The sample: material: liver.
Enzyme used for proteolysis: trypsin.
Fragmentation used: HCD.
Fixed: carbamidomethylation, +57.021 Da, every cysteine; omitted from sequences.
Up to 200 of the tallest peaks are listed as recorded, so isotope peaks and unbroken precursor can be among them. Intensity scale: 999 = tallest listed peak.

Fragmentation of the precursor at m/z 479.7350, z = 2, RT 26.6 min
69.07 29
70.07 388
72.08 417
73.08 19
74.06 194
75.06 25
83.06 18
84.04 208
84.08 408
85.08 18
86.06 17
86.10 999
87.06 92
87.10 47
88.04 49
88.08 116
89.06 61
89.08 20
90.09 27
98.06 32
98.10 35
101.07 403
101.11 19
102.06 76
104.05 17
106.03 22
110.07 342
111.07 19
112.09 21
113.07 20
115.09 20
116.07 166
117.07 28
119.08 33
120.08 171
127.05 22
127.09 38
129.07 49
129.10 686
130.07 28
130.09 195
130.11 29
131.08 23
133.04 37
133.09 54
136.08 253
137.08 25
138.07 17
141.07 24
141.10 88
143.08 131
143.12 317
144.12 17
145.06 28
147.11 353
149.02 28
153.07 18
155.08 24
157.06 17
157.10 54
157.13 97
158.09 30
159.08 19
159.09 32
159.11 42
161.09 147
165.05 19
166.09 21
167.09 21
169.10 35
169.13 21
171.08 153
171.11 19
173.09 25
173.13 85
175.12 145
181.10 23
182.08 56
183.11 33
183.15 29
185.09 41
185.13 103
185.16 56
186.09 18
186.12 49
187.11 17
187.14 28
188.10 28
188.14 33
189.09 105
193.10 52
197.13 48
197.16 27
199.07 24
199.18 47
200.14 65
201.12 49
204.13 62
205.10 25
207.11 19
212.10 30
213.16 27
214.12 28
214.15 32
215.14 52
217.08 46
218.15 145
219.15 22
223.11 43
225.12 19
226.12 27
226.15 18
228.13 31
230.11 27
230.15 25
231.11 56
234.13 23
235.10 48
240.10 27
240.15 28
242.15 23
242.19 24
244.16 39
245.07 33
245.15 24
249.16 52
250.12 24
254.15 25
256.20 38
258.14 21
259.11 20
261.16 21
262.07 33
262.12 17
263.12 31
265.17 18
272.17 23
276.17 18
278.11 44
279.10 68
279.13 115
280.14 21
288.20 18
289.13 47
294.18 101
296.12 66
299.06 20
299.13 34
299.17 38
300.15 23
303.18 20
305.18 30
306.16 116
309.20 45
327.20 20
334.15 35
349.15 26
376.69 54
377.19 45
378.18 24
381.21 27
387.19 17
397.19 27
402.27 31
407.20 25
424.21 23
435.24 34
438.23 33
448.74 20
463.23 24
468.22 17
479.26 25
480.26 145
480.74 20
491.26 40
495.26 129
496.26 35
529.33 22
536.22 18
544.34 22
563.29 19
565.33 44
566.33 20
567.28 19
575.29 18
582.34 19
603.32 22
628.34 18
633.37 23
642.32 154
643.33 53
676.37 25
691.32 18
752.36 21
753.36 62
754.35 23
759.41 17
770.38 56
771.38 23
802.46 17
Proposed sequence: STQFGGYAK
Confidence in the match: firm
Explained intensity: 33%
Bond coverage: 7 of 8
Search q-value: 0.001
Identified fragments:
m/z 147.11: y1
m/z 218.15: y2
m/z 381.21: y3
m/z 438.23: y4
m/z 495.26: y5
m/z 642.32: y6
m/z 770.38: y7
m/z 189.09: b2
m/z 129.10: y1-H2O
m/z 130.09: y1-NH3
m/z 200.14: y2-H2O
m/z 201.12: y2-NH3
m/z 753.36: y7-NH3
m/z 171.08: b2-H2O
m/z 299.13: b3-H2O
m/z 161.09: a2
m/z 74.06: imm(T)
m/z 84.04: imm(Q-NH3)
m/z 84.08: imm(K-NH3)
m/z 101.07: imm(Q)
m/z 101.11: imm(K)
m/z 120.08: imm(F)
m/z 136.08: imm(Y)
m/z 85.08: imm(K-NH3) isotope
m/z 130.11: y1-H2O isotope
m/z 137.08: imm(Y) isotope
m/z 219.15: y2 isotope
m/z 496.26: y5 isotope
m/z 643.33: y6 isotope
m/z 771.38: y7 isotope